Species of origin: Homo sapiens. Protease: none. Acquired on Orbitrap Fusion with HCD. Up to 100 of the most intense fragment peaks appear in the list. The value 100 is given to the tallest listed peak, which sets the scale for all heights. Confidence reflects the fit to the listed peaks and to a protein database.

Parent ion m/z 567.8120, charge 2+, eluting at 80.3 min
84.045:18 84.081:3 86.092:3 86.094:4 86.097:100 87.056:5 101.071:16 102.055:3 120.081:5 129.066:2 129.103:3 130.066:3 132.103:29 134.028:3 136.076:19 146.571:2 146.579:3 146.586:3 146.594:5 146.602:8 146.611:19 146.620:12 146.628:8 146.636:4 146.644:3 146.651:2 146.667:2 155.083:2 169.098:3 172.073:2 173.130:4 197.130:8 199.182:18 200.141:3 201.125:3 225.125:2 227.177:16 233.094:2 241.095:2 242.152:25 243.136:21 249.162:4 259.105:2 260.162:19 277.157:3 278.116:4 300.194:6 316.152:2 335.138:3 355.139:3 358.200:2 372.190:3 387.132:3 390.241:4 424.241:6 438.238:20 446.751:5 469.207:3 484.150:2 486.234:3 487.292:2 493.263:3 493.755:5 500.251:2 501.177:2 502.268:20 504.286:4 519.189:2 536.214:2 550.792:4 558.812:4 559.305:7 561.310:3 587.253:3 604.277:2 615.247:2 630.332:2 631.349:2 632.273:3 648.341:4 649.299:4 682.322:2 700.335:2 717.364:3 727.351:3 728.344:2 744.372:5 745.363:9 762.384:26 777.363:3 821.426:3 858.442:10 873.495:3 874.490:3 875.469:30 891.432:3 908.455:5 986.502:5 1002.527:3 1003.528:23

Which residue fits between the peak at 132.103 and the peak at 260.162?
The residue mass of glutamine (Q) is 128.059, which matches the gap of 128.059.

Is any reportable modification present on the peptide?
No, none to report.

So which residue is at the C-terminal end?
Leucine or isoleucine (L/I)

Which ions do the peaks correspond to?
84.045	imm Q-NH3
86.097	imm L/I
87.056	imm N
101.071	imm Q
132.103	y1+
136.076	imm Y
172.073	NG internal
199.182	a2+
227.177	b2+
241.095	NGS-H2O internal
242.152	y2-H2O+
243.136	y2-NH3+
249.162	LY-CO internal
259.105	NGS internal
260.162	y2+
277.157	LY internal
278.116	YN internal
335.138	YNG internal
372.190	GSNI internal
390.241	b3+
487.292	y4+
504.286	b4+
558.812	precursor-H2O++
559.305	precursor-NH3++
561.310	b5+
630.332	b6-H2O+
631.349	y6+
648.341	b6+
744.372	b7-H2O+
745.363	b7-NH3+
762.384	b7+
858.442	b8-NH3+
875.469	b8+
891.432	y8-NH3+
908.455	y8+
986.502	b9-NH3+
1003.528	b9+

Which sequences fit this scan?
ILYNGSNIQL, high, 99%

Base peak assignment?
m/z 86.097 is identified as imm L/I, representing the immonium ion of leucine or isoleucine.

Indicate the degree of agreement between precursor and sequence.
Calc. m/z 567.8113, error +1.2 ppm.

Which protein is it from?
KAT8 regulatory NSL complex subunit 1-like protein (KANSL1L, A0AUZ9), residues 112 to 121.

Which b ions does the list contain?
b2, b3, b4, b5, b6, b7, b8 and b9.